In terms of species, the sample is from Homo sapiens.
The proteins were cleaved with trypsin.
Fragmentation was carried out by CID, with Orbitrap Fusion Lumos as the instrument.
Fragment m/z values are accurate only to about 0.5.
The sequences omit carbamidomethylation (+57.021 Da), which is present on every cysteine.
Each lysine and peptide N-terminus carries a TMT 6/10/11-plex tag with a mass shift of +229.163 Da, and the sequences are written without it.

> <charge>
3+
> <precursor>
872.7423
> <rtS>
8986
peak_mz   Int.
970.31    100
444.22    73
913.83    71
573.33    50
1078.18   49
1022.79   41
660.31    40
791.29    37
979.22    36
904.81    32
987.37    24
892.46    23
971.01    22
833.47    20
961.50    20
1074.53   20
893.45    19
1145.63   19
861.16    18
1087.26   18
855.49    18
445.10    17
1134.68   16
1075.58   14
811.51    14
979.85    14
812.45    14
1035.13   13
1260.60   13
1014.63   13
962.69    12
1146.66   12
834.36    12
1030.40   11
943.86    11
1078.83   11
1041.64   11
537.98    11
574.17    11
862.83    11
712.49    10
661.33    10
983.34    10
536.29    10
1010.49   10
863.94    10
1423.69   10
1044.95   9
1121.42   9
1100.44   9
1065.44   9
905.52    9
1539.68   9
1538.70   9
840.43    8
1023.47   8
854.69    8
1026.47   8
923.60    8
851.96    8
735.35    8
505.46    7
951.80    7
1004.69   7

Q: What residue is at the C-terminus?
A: Arginine (R)

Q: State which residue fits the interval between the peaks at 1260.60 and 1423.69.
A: Difference 163.09, in line with tyrosine (Y) (residue mass 163.06).

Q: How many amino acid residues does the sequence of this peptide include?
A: Its length is 20 residues.

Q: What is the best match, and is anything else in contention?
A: IDEFVQLADYDWTMSEPDGR 99%

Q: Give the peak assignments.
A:
| m/z | ion |
|---|---|
| 444.22 | y4 |
| 445.10 | y4 13C |
| 573.33 | y5 |
| 574.17 | y5 13C |
| 660.31 | y6 |
| 661.33 | y6 13C |
| 712.49 | b10(2+) |
| 791.29 | y7 |
| 833.47 | b5 |
| 834.36 | b5 13C |
| 862.83 | b12(2+) |
| 892.46 | y8 or y15(2+) |
| 913.83 | b13(2+) |
| 961.50 | b6 |
| 962.69 | b6 13C |
| 979.22 | b14(2+) |
| 1022.79 | b15(2+) |
| 1074.53 | b7 |
| 1075.58 | b7 13C |
| 1078.18 | b16-H2O(2+) |
| 1087.26 | b16(2+) |
| 1145.63 | b8 |
| 1146.66 | b8 13C |
| 1260.60 | b9 |
| 1423.69 | b10 |
| 1538.70 | b11 |
| 1539.68 | b11 13C |

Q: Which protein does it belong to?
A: Exocyst complex component 6 (EXOC6, Q8TAG9), residues 609 to 628.